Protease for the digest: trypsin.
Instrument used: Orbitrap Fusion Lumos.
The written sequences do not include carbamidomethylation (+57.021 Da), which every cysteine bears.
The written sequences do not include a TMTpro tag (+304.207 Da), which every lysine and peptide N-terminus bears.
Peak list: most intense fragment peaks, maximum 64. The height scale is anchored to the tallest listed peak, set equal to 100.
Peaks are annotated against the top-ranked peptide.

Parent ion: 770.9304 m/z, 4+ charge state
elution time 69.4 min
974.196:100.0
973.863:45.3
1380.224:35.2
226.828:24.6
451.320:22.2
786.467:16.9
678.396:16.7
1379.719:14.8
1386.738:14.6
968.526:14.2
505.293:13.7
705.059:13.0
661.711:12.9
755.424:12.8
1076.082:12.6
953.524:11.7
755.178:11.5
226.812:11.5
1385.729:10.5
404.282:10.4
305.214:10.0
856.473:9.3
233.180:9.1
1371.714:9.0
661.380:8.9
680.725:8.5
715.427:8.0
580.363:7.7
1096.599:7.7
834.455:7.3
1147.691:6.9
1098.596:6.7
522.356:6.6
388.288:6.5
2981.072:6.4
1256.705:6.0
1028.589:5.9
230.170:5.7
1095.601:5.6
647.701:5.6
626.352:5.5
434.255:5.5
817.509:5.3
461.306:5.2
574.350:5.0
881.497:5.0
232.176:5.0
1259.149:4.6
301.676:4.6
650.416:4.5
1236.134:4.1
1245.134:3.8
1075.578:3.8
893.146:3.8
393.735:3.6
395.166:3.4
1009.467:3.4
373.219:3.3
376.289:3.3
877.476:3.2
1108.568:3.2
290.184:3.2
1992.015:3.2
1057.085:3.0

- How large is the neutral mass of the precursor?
  By the relation M = (m/z − 1.00728) × 4, M is 3079.692 Da.

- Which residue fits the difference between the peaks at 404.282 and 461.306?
  Difference 57.024, in line with glycine (G) (residue mass 57.021).

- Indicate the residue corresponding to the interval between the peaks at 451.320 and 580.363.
  It works out to 129.043, which fits glutamate (E) (residue mass 129.043).

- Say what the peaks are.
  451.320 (y1); 580.363 (y2); 856.473 (y4); 1098.596 (y6); 893.146 (y18+++); 404.282 (b1); 461.306 (b2); 817.509 (b6); 1095.601 (b8); 626.352 (b9++); 661.711 (b13+++); 834.455 (b17+++); 877.476 (b18+++); 376.289 (a1); 305.214 (tag ion); 1096.599 (b8 isotope)

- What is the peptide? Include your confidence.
  VGVSGLYDRPSKDEIFEEK
How sure: 99%
Probably mixed in: EAPLAIELDHDKVM[Oxidation]NMQAK, charge 4, m/z 771.18; its peaks: 505.293 (b2); 522.356 (y2); 650.416 (y3); 715.427 (b4); 786.467 (b5); 1028.589 (b7); 1256.705 (b9)